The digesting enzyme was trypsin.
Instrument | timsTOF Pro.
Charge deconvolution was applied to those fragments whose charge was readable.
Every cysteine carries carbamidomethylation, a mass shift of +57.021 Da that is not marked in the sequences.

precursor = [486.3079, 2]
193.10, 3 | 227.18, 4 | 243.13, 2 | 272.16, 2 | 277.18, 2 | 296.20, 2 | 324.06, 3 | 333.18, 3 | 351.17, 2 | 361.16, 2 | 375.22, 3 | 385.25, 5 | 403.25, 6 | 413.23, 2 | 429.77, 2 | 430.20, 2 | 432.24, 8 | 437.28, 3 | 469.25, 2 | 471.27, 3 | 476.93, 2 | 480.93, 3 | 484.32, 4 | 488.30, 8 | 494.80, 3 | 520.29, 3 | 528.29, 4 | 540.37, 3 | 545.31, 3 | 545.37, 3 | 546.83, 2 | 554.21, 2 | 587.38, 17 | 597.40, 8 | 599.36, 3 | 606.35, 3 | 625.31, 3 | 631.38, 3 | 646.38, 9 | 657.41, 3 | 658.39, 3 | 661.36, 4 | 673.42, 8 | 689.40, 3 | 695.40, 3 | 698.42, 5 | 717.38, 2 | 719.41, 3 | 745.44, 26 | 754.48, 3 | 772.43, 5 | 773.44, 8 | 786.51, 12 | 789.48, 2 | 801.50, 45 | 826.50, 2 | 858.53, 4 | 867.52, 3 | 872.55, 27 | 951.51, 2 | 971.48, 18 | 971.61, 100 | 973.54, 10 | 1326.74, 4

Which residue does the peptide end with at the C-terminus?
Lysine, i.e. K.

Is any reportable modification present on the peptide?
Yes, the following: hydroxyisobutyrylation on K3.

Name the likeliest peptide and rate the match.
1) VAK[+86.0368]VLLDK (90%)

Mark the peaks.
y3 at 375.22, b3 at 385.25, y4-NH3 at 471.27, b4 at 484.32, y4 at 488.30, K[+86.0368]VLL internal at 540.37, y5 at 587.38, b5 at 597.40, y6 at 801.50, y7 at 872.55, parent at 971.61

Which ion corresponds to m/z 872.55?
The signal at m/z 872.55 corresponds to y7, namely the last 7 residues (AKVLLDK), charge 1+.

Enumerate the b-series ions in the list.
b3, b4 and b5.

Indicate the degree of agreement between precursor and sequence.
The calculated value is m/z 486.3104, and the resulting error is -5.2 ppm.